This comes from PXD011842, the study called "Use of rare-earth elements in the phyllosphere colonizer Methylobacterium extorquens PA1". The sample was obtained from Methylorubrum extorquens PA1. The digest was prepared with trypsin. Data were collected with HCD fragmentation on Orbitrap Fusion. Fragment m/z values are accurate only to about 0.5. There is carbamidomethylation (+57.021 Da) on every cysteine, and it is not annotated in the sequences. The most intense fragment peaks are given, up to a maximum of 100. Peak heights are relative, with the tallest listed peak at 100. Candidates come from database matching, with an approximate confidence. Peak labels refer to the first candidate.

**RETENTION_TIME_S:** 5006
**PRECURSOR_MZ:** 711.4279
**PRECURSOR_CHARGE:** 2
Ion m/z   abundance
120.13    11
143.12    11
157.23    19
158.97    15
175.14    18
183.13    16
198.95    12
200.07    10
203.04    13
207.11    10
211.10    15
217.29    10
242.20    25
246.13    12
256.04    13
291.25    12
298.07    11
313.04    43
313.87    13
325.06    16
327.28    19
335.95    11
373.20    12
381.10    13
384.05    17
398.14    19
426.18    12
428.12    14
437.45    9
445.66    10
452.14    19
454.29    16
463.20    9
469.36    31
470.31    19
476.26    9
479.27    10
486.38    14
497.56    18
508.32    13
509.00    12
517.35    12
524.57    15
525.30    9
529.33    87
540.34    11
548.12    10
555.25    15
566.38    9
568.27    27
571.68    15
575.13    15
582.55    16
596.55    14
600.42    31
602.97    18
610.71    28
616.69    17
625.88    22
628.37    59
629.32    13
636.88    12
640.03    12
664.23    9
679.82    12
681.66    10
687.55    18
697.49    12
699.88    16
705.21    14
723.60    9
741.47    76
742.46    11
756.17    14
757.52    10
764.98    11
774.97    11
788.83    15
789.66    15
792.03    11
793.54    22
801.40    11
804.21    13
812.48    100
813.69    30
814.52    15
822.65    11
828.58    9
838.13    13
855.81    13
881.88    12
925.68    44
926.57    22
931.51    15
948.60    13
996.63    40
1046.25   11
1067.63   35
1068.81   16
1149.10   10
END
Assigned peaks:
y1	175.14
y2	246.13
y5	529.33
y6	628.37
y7	741.47
y8	812.48
y9	925.68
y10	996.63
y11	1067.63
b3	242.20
b5	426.18
b6-H2O	479.27
a4	327.28
a6	469.36
a2 or y1-H2O	157.23
y6 isotope	629.32
y7 isotope	742.46
y9 isotope	926.57
y11 isotope	1068.81
Call: LAGLAALALVPGEAR
Confidence: confident
Modified residues: none; Elemental formula: C64H112N18O18; Mass error: +0.7 ppm; Share of listed intensity explained: 36%; Order not shown by the fragments: L1-G3, P11-E13